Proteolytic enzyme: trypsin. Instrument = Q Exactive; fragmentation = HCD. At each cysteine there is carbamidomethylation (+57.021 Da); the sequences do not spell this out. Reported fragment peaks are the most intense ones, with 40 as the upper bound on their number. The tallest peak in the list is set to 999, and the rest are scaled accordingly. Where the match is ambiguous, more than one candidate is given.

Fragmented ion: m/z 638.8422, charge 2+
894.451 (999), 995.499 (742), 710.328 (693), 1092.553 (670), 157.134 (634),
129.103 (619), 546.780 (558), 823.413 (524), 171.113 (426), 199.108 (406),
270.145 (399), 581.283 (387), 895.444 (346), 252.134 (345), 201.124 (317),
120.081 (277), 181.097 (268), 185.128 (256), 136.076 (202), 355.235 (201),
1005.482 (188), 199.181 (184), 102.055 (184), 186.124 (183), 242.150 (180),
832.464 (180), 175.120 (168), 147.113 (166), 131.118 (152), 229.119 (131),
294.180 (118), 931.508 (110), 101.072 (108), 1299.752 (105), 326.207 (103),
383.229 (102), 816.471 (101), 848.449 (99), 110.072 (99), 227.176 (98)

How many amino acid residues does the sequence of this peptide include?
Peptide length = 11 residues.

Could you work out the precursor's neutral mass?
Taking the proton mass 1.00728 off the m/z and then multiplying by 2 gives 1275.670 Da.

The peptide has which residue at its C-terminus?
It is arginine (R).

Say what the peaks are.
175.120 is y1 +R, 581.283 is y4 +FMQ, 710.328 is y5 +E, 823.413 is y6 +I, 894.451 is y7 +A, 995.499 is y8 +T, 1092.553 is y9 +P, 546.780 is y9++, 185.128 is b2 +AI, 383.229 is b4 +PT, 157.134 is a2, 355.235 is a4, 171.113 is internal PT-CO, 181.097 is internal PT-H2O, 199.108 is internal PT, 252.134 is internal PTA-H2O, 270.145 is internal PTA, 101.072 is immonium Q, 102.055 is immonium E, 120.081 is immonium F

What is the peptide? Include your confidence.
AIPTAIEFMQR 99%